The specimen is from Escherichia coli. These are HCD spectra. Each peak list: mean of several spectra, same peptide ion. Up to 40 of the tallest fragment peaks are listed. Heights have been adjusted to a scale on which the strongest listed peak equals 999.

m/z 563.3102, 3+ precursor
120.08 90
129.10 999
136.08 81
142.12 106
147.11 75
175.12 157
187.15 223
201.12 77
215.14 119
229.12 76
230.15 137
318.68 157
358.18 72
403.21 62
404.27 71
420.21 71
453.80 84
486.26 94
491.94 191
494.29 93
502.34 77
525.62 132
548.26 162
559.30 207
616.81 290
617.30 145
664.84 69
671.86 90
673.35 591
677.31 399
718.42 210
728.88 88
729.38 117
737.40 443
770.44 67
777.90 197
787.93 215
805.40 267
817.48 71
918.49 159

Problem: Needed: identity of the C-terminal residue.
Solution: Arginine, written R.

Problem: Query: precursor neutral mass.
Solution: The calculation (m/z − 1.00728) × 3 returns 1686.909 Da.

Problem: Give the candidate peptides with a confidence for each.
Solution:
#1 LTKLDAQLKEQMNR | 99%

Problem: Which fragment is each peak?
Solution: 175.12: y1; 187.15: a2; 201.12: internal-LD-CO; 215.14: b2; 229.12: internal-LD; 230.15: internal-TK; 403.21: y6(2+); 420.21: y3; 491.94: y12(3+); 525.62: y13(3+); 548.26: y4; 559.30: y9(2+); 616.81: y10(2+); 617.30: y10(2+) M+1; 664.84: y11-NH3(2+); 673.35: y11(2+); 677.31: y5; 728.88: y12-NH3(2+); 729.38: y12-NH3(2+) M+1; 737.40: y12(2+); 787.93: y13(2+); 805.40: y6; 918.49: y7